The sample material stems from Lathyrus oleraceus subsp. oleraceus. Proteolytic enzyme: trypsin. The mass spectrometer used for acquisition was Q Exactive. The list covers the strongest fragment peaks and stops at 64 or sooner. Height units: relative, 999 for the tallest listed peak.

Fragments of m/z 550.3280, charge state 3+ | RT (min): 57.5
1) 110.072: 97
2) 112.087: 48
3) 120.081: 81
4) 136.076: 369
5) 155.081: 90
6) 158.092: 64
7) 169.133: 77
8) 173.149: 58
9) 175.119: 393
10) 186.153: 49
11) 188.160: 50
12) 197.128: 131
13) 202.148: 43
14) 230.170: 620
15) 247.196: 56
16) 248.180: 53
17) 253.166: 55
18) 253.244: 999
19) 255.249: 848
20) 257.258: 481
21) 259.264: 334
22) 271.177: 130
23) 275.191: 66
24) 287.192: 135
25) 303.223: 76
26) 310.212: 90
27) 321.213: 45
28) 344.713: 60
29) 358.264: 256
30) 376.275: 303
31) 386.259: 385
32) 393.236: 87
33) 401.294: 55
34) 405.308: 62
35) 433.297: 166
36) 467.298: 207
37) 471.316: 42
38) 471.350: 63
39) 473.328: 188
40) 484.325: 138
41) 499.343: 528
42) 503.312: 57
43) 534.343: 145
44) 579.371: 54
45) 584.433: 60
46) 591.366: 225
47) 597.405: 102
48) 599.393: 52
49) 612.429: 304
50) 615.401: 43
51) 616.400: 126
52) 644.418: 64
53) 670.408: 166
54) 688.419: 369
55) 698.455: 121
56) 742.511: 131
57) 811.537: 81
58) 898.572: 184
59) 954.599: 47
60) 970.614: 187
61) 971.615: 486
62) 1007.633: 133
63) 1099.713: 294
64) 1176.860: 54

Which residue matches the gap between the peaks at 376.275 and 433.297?
The gap comes to 57.022. The residue that fits is glycine (G), residue mass 57.021.

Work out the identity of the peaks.
376.28: y1 +K[+229.1629], 433.30: y2 +G, 534.34: y3 +T, 591.37: y4 +G, 688.42: y5 +P, 344.71: y5^2+, 287.19: b1 +[+229.1629]-G, 386.26: b2 +V, 499.34: b3 +I, 612.43: b4 +L, 670.41: y5-H2O, 358.26: a2, 471.35: a3, 584.43: a4, 136.08: immonium Y, 230.17: tag ion

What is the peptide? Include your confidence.
[+229.1629]-GVILYGEPGTGK[+229.1629]
Assignment confidence: high, 99%

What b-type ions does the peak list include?
b1, b2, b3 and b4.

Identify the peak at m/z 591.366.
Ion y4 is the peak at m/z 591.366: the last 4 residues (GTGK), charge 1+.

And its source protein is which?
26S proteasome regulatory subunit 4 A (KIW84_031837, A0A9D5AVR9, Pisum sativum), residues 227 to 238; it is shared, with other genes numbering 1.

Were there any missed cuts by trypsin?
There are none.